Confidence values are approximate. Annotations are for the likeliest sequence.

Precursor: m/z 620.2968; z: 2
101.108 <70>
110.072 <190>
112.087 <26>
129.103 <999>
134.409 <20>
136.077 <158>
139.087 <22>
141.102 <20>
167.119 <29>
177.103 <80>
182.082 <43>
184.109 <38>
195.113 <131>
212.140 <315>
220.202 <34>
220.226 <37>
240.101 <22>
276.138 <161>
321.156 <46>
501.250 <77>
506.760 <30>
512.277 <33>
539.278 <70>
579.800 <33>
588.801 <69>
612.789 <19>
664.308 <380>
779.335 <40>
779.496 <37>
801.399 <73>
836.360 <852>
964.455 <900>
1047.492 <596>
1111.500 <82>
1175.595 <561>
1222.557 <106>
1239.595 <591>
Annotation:
y1	182.082
y3	501.250
y4	664.308
y5	779.335
y6	836.360
y7	964.455
y8	1111.500
b2	276.138
y2-NH3	321.156
y8-CH4SO	1047.492
b2-CH4SO	212.140
a1	101.108
immonium R-NH3	112.087
immonium Y	136.077
Peptide matches:
1) KM[Oxidation]KGDYYRY, secure
PTMs: oxidation on M2 | Chemical formula: C56H82N14O16S | Mass error: +2.9 ppm | Explained intensity: 54% | Backbone bonds with an ion: 7 of 8 | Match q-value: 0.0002 | Measured neutral mass: 1238.579 Da | Order not shown by the fragments: Y7-R8

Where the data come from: Organism(s): Homo sapiens. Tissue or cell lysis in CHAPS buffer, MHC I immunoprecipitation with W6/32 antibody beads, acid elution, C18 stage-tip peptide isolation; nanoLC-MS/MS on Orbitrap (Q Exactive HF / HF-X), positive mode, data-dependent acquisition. Sample conditions: extract: MHC class I immunoprecipitated peptides. Peptides analyzed as is, no protease digest.